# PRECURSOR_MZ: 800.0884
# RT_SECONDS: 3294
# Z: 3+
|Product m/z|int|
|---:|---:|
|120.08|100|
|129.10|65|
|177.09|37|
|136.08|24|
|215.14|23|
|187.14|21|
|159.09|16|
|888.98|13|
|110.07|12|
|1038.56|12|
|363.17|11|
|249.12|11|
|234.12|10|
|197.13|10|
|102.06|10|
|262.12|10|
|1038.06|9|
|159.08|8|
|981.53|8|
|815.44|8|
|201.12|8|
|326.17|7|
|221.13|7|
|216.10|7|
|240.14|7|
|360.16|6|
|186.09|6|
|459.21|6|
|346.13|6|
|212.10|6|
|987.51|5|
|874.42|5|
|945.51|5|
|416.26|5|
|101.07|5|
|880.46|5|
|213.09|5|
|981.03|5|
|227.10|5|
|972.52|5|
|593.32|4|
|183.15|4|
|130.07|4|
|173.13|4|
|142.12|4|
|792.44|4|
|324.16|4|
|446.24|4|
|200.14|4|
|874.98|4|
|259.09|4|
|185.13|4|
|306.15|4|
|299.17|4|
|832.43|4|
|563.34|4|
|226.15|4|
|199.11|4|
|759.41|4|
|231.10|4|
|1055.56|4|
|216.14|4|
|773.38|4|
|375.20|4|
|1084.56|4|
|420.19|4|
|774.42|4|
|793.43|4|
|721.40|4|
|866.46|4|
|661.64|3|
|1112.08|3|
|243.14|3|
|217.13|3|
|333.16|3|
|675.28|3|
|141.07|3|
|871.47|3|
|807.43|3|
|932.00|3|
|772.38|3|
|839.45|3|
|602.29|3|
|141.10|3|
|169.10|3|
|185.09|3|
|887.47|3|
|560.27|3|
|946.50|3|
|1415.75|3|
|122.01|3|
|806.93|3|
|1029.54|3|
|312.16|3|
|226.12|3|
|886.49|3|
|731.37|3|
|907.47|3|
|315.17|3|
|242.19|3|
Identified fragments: y2 (177.09); y3 (324.16); b2 (215.14); b4 (459.21); b5 (560.27); b6 (675.28); b8 (874.42); b9 (987.51); b15^2+ (815.44); b16^2+ (888.98); b17^2+ (945.51); b18^2+ (981.03); b19^2+ (1038.06); y2-H2O (159.08); y3-H2O (306.15); y4-H2O (420.19); b2-H2O (197.13); b3-H2O (326.17); b15-NH3^2+ (806.93); b16-NH3^2+ (880.46); b18-NH3^2+ (972.52); b19-NH3^2+ (1029.54); a2 (187.14); int. LAN (299.17); int. DAK (315.17); int. ANF (333.16); int. TED (346.13); int. TNF (363.17); int. NFL (375.20); int. NFLA (446.24); immonium E (102.06); immonium F (120.08); b15-NH3^2+ 13C (807.43); b18^2+ 13C (981.53); b19^2+ 13C (1038.56)
Peptide call: ITEDTDAKLKTVVTNFLANFTG
Assignment confidence: 99%
PTMs: none | Chemical formula: C107H172N26O36 | Calculated mass: 2397.2428 Da | Precursor mass error: +0.3 ppm | Explained intensity: 49% | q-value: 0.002 | Species: Diaphorina citri | Order not shown by the fragments: I1-T2, E3-D4, A7-K8, K10-N15, T21-G22

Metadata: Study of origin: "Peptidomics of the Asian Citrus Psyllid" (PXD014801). In terms of species, the sample is from Diaphorina citri. Note that the peptides were measured with no protease digestion. Note that the instrument was Orbitrap Fusion Lumos.